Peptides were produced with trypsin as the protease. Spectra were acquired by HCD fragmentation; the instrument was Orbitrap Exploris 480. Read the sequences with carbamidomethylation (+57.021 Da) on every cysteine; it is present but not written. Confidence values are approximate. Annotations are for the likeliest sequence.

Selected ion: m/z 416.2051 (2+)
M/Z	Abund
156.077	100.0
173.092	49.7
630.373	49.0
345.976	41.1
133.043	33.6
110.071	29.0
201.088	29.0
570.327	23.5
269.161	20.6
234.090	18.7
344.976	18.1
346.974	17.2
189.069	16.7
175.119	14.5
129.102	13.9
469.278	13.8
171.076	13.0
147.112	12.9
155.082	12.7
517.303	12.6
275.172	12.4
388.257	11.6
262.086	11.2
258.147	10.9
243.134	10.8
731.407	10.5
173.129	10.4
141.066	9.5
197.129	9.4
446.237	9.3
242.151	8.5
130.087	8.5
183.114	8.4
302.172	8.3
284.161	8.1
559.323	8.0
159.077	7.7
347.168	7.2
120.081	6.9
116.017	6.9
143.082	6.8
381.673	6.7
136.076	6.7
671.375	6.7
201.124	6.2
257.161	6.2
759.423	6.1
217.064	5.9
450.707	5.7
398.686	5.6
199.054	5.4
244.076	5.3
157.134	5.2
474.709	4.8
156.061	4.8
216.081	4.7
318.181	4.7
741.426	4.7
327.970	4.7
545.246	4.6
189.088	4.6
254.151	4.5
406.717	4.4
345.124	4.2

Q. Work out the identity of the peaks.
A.
y1 156.077
y2 269.161
y4 469.278
y5 570.327
y6 671.375
b2 262.086
b2-H2O 244.076
b3-H2O 345.124
a1 133.043
a2 234.090
TSI-H2O internal 284.161
TSI internal 302.172
imm. H 110.071

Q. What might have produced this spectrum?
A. CTTSILH [98%]